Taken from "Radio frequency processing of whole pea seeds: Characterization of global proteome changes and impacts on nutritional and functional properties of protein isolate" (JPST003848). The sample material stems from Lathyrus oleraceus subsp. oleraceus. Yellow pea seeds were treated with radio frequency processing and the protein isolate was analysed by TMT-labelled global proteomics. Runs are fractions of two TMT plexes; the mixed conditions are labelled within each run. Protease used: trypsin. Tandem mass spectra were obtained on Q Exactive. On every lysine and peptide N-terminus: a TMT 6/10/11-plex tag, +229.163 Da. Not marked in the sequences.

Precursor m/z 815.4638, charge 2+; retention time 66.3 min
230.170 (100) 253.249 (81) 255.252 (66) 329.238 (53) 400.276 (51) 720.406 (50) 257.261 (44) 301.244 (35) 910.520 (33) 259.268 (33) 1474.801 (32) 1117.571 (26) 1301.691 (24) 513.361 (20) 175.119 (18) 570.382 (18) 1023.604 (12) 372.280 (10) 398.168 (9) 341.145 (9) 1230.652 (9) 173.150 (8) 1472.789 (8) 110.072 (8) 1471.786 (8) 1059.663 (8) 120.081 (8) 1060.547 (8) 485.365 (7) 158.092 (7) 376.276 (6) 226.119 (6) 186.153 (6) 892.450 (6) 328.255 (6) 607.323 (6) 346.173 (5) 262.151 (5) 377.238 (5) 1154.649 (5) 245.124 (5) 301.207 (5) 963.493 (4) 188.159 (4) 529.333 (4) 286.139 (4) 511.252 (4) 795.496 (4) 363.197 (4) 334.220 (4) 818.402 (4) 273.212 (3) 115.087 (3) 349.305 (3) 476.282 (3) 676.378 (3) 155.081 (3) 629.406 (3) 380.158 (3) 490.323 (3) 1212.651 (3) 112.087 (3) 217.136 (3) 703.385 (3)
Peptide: VALGPAGDLMLTSR
Confidence: 0.99
Chemical formula: C68[13C]4H125N18[15N]O21S | Bond coverage: 13 of 13 | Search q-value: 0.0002 | Observed mass: 1628.913 Da
Assignments:
- y1, 175.119
- y2, 262.151
- y3, 363.197
- y4, 476.282
- y5, 607.323
- y6, 720.406
- y8, 892.450
- y9, 963.493
- y10, 1060.547
- y11, 1117.571
- y12, 1230.652
- y13, 1301.691
- b1, 329.238
- b2, 400.276
- b3, 513.361
- b4, 570.382
- b7, 795.496
- b8, 910.520
- b9, 1023.604
- b10, 1154.649
- y1-NH3, 158.092
- y2-NH3, 245.124
- y3-NH3, 346.173
- y6-NH3, 703.385
- y7-NH3, 818.402
- y12-H2O, 1212.651
- a1, 301.244
- a2, 372.280
- a3, 485.365
- internal-GP, 155.081
- internal-GPA, 226.119
- internal-GDL, 286.139
- internal-PAGD, 341.145
- imm R-NH3, 112.087
- whole tag, 230.170